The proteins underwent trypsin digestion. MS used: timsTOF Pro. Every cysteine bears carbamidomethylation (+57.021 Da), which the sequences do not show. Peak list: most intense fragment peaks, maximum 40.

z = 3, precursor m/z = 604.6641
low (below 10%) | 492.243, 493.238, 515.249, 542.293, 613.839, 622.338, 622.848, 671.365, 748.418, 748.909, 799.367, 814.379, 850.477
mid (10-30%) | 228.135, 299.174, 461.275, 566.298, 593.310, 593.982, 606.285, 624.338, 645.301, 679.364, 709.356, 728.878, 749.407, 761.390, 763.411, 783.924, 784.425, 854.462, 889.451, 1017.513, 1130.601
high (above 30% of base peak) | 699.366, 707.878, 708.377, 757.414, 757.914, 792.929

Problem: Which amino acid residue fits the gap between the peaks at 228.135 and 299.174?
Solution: A difference of 71.039 is observed; it matches alanine (A), residue mass 71.037.

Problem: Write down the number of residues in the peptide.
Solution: Length: 16 residues.

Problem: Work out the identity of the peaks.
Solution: 228.14 = b(2)+; 299.17 = b(3)+; 461.28 = y(4)+; 613.84 = y(10)-NH3++; 622.34 = y(10)++; 624.34 = y(5)+; 679.36 = y(11)++; 699.37 = y(12)-NH3++; 707.88 = y(12)++; 708.38 = y(12)++ 13C; 748.42 = y(13)-H2O++; 748.91 = y(13)-NH3++; 757.41 = y(13)++; 757.91 = y(13)++ 13C; 761.39 = y(6)+; 783.92 = y(14)-H2O++; 784.43 = y(14)-NH3++; 792.93 = y(14)++; 889.45 = y(7)+; 1017.51 = y(8)+; 1130.60 = y(9)+

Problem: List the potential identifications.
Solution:
* NLAVGNLLQQHYEKGK [99%]

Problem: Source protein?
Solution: DJ-1/PfpI domain-containing protein (XAT740_LOCUS30097, A0A815FD28, Adineta ricciae), residues 87 to 102 (not unique: other genes encoding it, 2).

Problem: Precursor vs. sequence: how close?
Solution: Calculated m/z: 604.6636; error: +0.8 ppm.